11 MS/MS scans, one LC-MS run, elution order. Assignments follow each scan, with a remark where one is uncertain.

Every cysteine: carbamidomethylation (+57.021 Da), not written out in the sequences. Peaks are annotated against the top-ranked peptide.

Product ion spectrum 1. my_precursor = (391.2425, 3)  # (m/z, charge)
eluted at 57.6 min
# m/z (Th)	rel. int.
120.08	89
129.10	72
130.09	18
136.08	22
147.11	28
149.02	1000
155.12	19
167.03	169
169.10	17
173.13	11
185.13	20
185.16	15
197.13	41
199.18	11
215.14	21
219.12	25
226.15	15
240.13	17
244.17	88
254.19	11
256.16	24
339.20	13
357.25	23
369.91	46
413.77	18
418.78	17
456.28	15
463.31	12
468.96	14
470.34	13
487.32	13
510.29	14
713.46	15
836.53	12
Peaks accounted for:
147.11 y1 +K
244.17 y2 +P
357.25 y3 +L
713.46 y6 +DKL
413.77 y7^2+ +L
463.31 y8^2+ +V
129.10 y1-18
130.09 y1-17
226.15 y2-18
510.29 b5-64
219.12 a2
369.91 precursor-64^3+
Shortlist: {"M(+15.99)VVLDKLLPK": "90%"}
Molecular formula: C54H98N12O14S; Measured neutral mass: 1170.706 Da; Stretches of unproven order: M1-V2, D5-L7

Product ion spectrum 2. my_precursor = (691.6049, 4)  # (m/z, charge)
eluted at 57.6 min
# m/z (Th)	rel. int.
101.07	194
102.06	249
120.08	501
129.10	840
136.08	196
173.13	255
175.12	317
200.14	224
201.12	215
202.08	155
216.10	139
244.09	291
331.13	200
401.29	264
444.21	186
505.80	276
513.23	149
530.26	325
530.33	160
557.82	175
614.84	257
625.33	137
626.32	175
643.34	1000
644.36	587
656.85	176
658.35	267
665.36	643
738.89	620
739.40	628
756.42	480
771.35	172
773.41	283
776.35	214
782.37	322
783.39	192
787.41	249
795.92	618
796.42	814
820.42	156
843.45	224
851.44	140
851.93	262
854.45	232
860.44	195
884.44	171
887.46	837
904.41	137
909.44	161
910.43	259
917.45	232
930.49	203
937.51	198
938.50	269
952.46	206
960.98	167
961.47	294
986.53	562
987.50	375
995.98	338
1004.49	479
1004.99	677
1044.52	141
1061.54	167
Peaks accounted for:
175.12 y1 +R
401.29 y3 +LL
530.33 y4 +E
773.41 y6 +EN
887.46 y7 +N
986.53 y8 +V
557.82 y9^2+ +K
614.84 y10^2+ +N
665.36 y11^2+ +T
738.89 y12^2+ +F
795.92 y13^2+ +N
860.44 y14^2+ +E
917.45 y15^2+ +N
960.98 y16^2+ +S
1004.49 y17^2+ +S
200.14 b2 +AK
530.26 b5 +SDQ
643.34 b6 +L
756.42 b7 +L
843.45 b8 +S
930.49 b9 +S
1044.52 b10 +N
626.32 b17^3+
656.85 y11-17^2+
787.41 y13-17^2+
851.44 y14-18^2+
851.93 y14-17^2+
952.46 y16-17^2+
513.23 b5-17
625.33 b6-18
739.40 b7-17
173.13 internal LS-28
201.12 internal LS
202.08 internal SN
216.10 internal TN
244.09 internal DQ
331.13 internal SDQ
444.21 internal SDQL
101.07 Imm-Q
102.06 Imm-E
120.08 Imm-F
796.42 y13^2+ iso1
1004.99 y17^2+ iso1
Shortlist: {"AKSDQLLSSNENFTNKVNENELLR": "98%"}
Molecular formula: C116H191N35O43; Measured neutral mass: 2762.390 Da; Stretches of unproven order: A1-K2, S3-Q5, E19-N20

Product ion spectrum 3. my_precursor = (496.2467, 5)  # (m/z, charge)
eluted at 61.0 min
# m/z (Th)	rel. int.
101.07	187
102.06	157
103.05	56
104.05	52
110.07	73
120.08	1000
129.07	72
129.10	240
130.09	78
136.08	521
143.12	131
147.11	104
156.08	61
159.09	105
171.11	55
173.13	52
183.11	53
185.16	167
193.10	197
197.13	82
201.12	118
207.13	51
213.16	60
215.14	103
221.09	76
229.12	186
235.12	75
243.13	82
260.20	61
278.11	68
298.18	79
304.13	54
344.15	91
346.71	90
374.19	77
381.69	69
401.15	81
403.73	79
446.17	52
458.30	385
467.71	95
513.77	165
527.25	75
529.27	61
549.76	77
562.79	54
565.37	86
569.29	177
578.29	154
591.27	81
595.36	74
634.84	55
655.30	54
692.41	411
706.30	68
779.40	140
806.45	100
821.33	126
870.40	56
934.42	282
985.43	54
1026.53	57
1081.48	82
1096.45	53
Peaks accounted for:
147.11 y1 +K
260.20 y2 +I
458.30 y4 +PT
298.18 y5^2+ +H
692.41 y6 +P
346.71 y6^2+
806.45 y7 +N
403.73 y7^2+
513.77 y9^2+ +GY
578.29 y10^2+ +E
229.12 b2 +ID
344.15 b3 +D
934.42 b8
467.71 b8^2+
1081.48 b9 +F
129.10 y1-18
130.09 y1-17
569.29 y10-18^2+
201.12 a2
193.10 internal GY-28
197.13 internal TI-18
207.13 internal PH-28
215.14 internal TI
221.09 internal GY
235.12 internal PH
243.13 internal IE
278.11 internal YN
101.07 Imm-Q
102.06 Imm-E
110.07 Imm-H
120.08 Imm-F
136.08 Imm-Y
Shortlist: {"IDDFKAEDFQIEGYNPHPTIK": "99%"}
Molecular formula: C113H165N27O36; Measured neutral mass: 2476.197 Da; Stretches of unproven order: I1-D2, F4-D8, Q10-I11, G13-Y14, P18-T19

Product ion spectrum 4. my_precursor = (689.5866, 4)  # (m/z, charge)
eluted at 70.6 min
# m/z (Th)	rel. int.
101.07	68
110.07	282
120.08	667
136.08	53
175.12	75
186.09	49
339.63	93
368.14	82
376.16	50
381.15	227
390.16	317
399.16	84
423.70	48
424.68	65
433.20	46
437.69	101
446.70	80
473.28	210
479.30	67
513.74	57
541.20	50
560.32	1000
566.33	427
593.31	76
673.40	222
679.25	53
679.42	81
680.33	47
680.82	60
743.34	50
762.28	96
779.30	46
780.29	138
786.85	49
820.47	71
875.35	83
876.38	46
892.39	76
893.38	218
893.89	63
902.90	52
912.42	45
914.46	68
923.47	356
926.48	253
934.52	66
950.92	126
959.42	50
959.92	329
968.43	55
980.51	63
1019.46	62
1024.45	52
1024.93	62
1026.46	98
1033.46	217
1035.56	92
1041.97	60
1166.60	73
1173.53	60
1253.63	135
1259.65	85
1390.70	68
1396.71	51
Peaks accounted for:
175.12 y1 +R
473.28 y4 +GLQ
560.32 y5 +S
673.40 y6 +I
820.47 y7 +F
934.52 y8 +N
1035.56 y9 +T
1166.60 y10 +M
1253.63 y11 +S
1390.70 y12 +H
923.47 y17^2+
186.09 b2 +QG
399.16 b8^2+
968.43 b19^2+
1041.97 b20^2+ +F
914.46 y17-18^2+
541.20 b6-18
679.25 b7-17
339.63 b7-18^2+
779.30 b8-18
780.29 b8-17
390.16 b8-18^2+
892.39 b9-18
893.38 b9-17
446.70 b9-18^2+
743.34 b15-17^2+
786.85 b16-17^2+
902.90 b18-17^2+
959.42 b19-18^2+
959.92 b19-17^2+
1033.46 b20-17^2+
101.07 a1
593.31 internal PASSLH
110.07 Imm-H
120.08 Imm-F
Shortlist: {"QGSDGNHTIPASSLHSMTNFISGLQR": "99%"}
Molecular formula: C115H183N37O40S; Measured neutral mass: 2754.317 Da; Stretches of unproven order: Q1-G2, S3-T8, P10-L14, G23-Q25

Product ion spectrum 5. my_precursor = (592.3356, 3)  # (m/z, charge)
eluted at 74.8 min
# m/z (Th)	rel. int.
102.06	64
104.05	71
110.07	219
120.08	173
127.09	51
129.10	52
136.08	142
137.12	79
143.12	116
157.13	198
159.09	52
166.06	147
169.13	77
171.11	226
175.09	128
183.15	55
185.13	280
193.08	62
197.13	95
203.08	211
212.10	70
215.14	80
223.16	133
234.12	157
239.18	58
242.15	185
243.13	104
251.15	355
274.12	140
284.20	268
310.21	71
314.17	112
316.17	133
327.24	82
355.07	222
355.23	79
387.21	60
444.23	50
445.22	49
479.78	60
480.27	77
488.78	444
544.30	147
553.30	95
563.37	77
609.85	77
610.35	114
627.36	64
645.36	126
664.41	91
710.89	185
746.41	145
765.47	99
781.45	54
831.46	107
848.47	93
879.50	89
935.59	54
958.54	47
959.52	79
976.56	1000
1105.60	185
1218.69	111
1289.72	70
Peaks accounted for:
563.37 y4
664.41 y5 +T
765.47 y6 +T
879.50 y7 +N
976.56 y8 +P
488.78 y8^2+
1105.60 y9 +E
553.30 y9^2+
1218.69 y10 +L
609.85 y10^2+
1289.72 y11 +A
645.36 y11^2+
710.89 y12^2+ +M
746.41 y13^2+ +A
831.46 y15^2+ +GL
171.11 b2 +LG
284.20 b3 +L
355.23 b4 +A
129.10 y1-18
958.54 y8-18
959.52 y8-17
479.78 y8-18^2+
480.27 y8-17^2+
544.30 y9-18^2+
143.12 a2
327.24 a4
157.13 internal LA-28
175.09 internal AM-28
185.13 internal LA
203.08 internal AM
212.10 internal PN
215.14 internal LE-28
242.15 internal GLA
243.13 internal LE
274.12 internal AMA
314.17 internal ALE
316.17 internal LAM
387.21 internal LAMA
102.06 Imm-E
104.05 Imm-M
120.08 Imm-F
610.35 y10^2+ iso1
Shortlist: {"LGLAMALEPNTTFLRK": "99%"}
Molecular formula: C80H135N21O22S; Measured neutral mass: 1773.985 Da; Stretches of unproven order: F13-K16

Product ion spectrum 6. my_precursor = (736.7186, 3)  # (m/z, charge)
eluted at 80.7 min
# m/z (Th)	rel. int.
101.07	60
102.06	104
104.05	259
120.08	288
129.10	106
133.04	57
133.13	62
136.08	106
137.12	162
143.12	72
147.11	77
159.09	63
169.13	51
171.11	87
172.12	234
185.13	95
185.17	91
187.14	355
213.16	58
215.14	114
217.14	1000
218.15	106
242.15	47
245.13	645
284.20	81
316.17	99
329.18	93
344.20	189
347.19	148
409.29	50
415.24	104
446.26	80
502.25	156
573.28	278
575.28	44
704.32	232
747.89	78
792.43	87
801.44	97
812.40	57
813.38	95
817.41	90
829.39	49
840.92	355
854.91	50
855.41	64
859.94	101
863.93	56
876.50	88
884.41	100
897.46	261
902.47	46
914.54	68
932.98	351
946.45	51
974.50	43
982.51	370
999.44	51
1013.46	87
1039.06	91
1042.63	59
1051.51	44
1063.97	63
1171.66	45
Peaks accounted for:
147.11 y1 +K
218.15 y2 +A
347.19 y3 +E
446.26 y4 +V
801.44 y7 +NQL
914.54 y8 +L
1042.63 y9 +K
1171.66 y10 +E
747.89 y12^2+ +CY
812.40 y13^2+ +E
840.92 y14^2+ +G
897.46 y15^2+ +L
932.98 y16^2+ +A
982.51 y17^2+ +V
1039.06 y18^2+ +L
245.13 b2 +ML
344.20 b3 +V
415.24 b4 +A
129.10 y1-18
329.18 y3-18
217.14 a2
143.12 internal VA-28
171.11 internal VA
185.13 internal AL
185.17 internal LV-28
213.16 internal LV
242.15 internal QL
284.20 internal LVA
101.07 Imm-Q
102.06 Imm-E
104.05 Imm-M
133.04 Imm-C(cam)
136.08 Imm-Y
Shortlist: {"MLVALGECYEKLNQLVEAK": "99%"}
Molecular formula: C97H162N24O30S2; Measured neutral mass: 2207.134 Da; Stretches of unproven order: C8-Y9, N13-L15

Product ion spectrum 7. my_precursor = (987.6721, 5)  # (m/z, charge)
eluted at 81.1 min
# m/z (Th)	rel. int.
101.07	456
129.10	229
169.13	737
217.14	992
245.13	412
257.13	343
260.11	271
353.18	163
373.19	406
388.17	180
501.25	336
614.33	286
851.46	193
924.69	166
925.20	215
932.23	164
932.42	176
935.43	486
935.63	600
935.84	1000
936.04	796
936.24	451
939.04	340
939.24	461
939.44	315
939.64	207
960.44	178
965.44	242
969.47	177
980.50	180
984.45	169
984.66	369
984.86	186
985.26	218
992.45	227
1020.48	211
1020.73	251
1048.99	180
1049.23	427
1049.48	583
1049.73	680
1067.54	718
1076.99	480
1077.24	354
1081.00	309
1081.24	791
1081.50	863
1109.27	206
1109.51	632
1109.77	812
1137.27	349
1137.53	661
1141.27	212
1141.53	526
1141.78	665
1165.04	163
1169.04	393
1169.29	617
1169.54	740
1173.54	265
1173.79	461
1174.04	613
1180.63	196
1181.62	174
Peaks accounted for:
851.46 y7
980.50 y8 +E
1067.54 y9 +S
1180.63 y10 +L
245.13 b2 +LM
373.19 b3 +Q
501.25 b4 +Q
614.33 b5 +L
129.10 y1-18
217.14 a2
101.07 Imm-Q
Shortlist: {"LMQQLQDLEECREELDTDEYEETKKETLEQLSEFNDSLKK": "60%"}
Measured neutral mass: 4933.324 Da

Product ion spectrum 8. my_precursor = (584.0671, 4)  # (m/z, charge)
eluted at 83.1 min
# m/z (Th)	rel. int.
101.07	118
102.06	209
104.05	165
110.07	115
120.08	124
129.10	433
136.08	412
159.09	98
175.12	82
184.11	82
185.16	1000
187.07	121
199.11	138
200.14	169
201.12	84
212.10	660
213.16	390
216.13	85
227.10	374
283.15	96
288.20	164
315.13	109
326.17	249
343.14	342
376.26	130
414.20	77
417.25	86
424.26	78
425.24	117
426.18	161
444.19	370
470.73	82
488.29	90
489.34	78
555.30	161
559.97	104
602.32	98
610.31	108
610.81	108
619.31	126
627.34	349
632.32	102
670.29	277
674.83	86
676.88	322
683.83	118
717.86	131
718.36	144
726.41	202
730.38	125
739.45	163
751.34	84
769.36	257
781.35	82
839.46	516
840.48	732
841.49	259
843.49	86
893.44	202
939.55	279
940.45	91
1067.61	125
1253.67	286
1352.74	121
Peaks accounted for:
376.26 y3 +TKK
489.34 y4 +L
840.48 y7 +TSY
939.55 y8 +V
1067.61 y9 +Q
1253.67 y11 +GE
627.34 y11^2+
1352.74 y12 +V
676.88 y12^2+
726.41 y13^2+ +V
839.46 y15^2+ +PE
559.97 y15^3+
213.16 b2 +LV
424.26 b4 +PN
555.30 b5 +M
129.10 y1-18
185.16 a2
184.11 internal PN-28
187.07 internal GE
199.11 internal TP
201.12 internal VT
212.10 internal PN
227.10 internal PE
315.13 internal GEQ
326.17 internal PEV
343.14 internal PNM
414.20 internal VGEQ
425.24 internal PEVV
444.19 internal PNMT
670.29 internal PNMTPE
101.07 Imm-Q
102.06 Imm-E
104.05 Imm-M
136.08 Imm-Y
Shortlist: {"LVPNMTPEVVGEQVTSYLTKK": "99%"}
Molecular formula: C104H173N25O33S; Measured neutral mass: 2332.239 Da; Stretches of unproven order: L1-V2, P3-N4, P7-E8, G11-E12, T15-Y17, T19-K21

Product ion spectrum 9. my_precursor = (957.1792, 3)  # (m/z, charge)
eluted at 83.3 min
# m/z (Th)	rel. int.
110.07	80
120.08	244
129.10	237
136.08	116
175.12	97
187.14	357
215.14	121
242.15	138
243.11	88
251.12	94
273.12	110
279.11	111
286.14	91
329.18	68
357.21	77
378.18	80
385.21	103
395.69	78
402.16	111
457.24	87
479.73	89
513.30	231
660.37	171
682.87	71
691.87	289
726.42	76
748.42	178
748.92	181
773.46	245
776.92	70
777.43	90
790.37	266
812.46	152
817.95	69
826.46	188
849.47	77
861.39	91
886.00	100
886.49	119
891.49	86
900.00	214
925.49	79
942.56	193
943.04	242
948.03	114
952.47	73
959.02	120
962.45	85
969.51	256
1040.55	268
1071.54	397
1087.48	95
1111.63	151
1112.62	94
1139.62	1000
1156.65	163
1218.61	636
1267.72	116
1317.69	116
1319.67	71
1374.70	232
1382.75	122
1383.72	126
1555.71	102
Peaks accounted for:
175.12 y1 +R
790.37 y7
395.69 y7^2+
479.73 y9^2+ +PA
1071.54 y10 +I
1218.61 y11 +F
1317.69 y12 +V
1374.70 y13 +G
215.14 b2 +TI
329.18 b3 +N
457.24 b4 +Q
726.42 b6 +IR
969.51 b8 +QD
1040.55 b9 +A
1139.62 b10 +V
1267.72 b11 +K
1382.75 b12 +D
691.87 b12^2+
748.42 b13^2+ +L
776.92 b14^2+ +G
826.46 b15^2+ +V
900.00 b16^2+ +F
1319.67 y24-17^2+
682.87 b12-18^2+
817.95 b15-17^2+
891.49 b16-17^2+
948.03 b17-17^2+
187.14 a2
1111.63 a10
242.15 internal QI
243.11 internal NQ
286.14 internal DAV
357.21 internal KDL
385.21 internal DLGV
120.08 Imm-F
748.92 b13^2+ iso1
777.43 b14^2+ iso1
Shortlist: {"TINQIRQDAVKDLGVFIPAPMAQGMR": "99%"}
Molecular formula: C125H209N37O36S2; Measured neutral mass: 2868.516 Da; Stretches of unproven order: T1-I2, I5-R6, Q7-D8, P18-A19, P20-M25

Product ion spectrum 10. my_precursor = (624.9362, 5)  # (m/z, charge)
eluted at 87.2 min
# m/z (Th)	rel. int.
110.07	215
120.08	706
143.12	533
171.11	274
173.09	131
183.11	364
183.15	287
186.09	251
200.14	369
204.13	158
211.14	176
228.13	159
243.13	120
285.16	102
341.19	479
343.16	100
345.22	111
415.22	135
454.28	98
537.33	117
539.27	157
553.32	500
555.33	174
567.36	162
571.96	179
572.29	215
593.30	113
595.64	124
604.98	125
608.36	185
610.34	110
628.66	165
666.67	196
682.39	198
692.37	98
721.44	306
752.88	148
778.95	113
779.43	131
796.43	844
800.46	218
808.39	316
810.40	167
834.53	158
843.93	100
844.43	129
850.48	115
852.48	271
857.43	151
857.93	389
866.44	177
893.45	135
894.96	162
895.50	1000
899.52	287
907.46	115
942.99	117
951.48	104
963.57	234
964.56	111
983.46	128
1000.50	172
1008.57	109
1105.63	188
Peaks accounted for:
204.13 y2 +GK
341.19 y3 +H
454.28 y4 +I
567.36 y5 +L
682.39 y6 +D
796.43 y7 +N
895.50 y8 +V
1008.57 y9 +L
1105.63 y10 +P
553.32 y10^2+
610.34 y11^2+ +N
228.13 b2 +QV
1000.50 b9
866.44 b15^2+
951.48 b17^2+ +VA
983.46 b9-17
808.39 b14-17^2+
857.43 b15-18^2+
857.93 b15-17^2+
907.46 b16-17^2+
942.99 b17-17^2+
200.14 a2
143.12 internal VA-28
171.11 internal VA
183.15 internal PL-28
186.09 internal AN
211.14 internal PL
243.13 internal EL
285.16 internal VAN
343.16 internal NDL
110.07 Imm-H
120.08 Imm-F
Shortlist: {"QVFGTHTTQKELFDVVANPLVNDLIHGK": "90%"}
Molecular formula: C141H222N38O42; Measured neutral mass: 3119.645 Da; Stretches of unproven order: Q1-V2, F3-Q9, K10-V15, V16-A17, G27-K28

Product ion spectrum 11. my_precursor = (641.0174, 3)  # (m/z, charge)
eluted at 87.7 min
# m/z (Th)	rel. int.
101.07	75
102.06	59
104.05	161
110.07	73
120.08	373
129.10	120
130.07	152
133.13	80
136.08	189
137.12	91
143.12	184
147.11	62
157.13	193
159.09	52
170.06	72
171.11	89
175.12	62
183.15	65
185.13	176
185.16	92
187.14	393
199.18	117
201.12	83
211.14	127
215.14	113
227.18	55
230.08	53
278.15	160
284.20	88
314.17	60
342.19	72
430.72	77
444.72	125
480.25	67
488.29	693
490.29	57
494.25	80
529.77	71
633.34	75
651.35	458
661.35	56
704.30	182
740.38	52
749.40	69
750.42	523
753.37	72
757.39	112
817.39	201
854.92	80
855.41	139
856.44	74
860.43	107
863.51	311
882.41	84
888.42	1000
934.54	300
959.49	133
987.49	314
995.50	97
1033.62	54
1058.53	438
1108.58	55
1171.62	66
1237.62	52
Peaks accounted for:
147.11 y1 +K
278.15 y2 +M
488.29 y4 +PL
651.35 y5 +Y
750.42 y6 +V
863.51 y7 +I
934.54 y8 +A
1033.62 y9 +V
704.30 b6
817.39 b7 +L
888.42 b8 +A
444.72 b8^2+
987.49 b9 +V
494.25 b9^2+
1058.53 b10 +A
529.77 b10^2+
1171.62 b11 +I
129.10 y1-18
757.39 b14-17^2+
860.43 a8
143.12 internal AV-28
157.13 internal LA-28
171.11 internal AV
183.15 internal PL-28
185.13 internal LA
211.14 internal PL
284.20 internal LAV
342.19 internal PLM
104.05 Imm-M
136.08 Imm-Y
Shortlist: {"MSDRVDLAVAIVYPLMK": "99%"}
Molecular formula: C86H145N21O24S2; Measured neutral mass: 1920.030 Da; Stretches of unproven order: M1-D6, P14-L15

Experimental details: Taxonomy: Homo sapiens. The sample: extract: whole proteome; method: triplex SILAC (light/medium/heavy), basic reversed-phase fractionation, Q Exactive; silac mix: light DMSO, medium lenalidomide 1 uM, heavy lenalidomide 10 uM; fraction: 03. The digest was prepared with trypsin. The spectra were recorded with HCD fragmentation.